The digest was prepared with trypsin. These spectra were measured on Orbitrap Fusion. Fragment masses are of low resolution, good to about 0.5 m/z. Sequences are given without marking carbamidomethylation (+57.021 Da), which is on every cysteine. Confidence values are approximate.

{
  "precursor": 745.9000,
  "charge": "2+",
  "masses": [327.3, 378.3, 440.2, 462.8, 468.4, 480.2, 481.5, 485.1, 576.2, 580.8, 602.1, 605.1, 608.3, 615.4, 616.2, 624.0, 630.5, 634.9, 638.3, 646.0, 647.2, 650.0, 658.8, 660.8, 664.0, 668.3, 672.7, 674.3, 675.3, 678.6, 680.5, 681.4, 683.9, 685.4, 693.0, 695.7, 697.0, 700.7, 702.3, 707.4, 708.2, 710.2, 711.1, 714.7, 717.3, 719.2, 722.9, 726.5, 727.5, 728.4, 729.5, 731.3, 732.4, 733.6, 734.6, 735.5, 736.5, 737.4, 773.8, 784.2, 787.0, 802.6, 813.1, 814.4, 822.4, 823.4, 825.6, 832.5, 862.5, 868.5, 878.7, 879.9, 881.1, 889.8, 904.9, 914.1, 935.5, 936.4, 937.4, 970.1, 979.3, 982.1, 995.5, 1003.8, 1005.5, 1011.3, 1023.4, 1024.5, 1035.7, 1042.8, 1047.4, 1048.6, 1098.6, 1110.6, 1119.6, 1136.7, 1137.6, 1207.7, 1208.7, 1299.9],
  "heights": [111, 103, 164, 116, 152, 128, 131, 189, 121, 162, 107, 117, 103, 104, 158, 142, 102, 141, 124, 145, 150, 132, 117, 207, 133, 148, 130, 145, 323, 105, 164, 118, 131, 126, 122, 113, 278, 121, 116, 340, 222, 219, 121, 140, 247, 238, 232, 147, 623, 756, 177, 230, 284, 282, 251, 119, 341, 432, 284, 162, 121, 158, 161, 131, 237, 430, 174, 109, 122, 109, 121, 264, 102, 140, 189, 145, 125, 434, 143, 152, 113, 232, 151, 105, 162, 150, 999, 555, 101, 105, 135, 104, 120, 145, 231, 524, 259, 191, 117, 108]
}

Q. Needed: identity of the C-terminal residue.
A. It is arginine (R).

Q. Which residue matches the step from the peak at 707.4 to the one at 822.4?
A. Between the peaks lies a gap of 115.0, matching aspartate (D), for which the residue mass is 115.0.

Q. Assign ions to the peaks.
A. 480.2: y4+; 707.4: y7+; 822.4: y8+; 936.4: y9+; 1023.4: y10+; 1136.7: y11+; 1207.7: y12+; 468.4: b5+; 1098.6: b12+; 823.4: b9-H2O+; 736.5: p-H2O++; 937.4: y9+ isotope; 1024.5: y10+ isotope; 1137.6: y11+ isotope; 1208.7: y12+ isotope

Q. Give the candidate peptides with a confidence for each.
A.
#1 IGLALSNDGGLSFAR [0.99]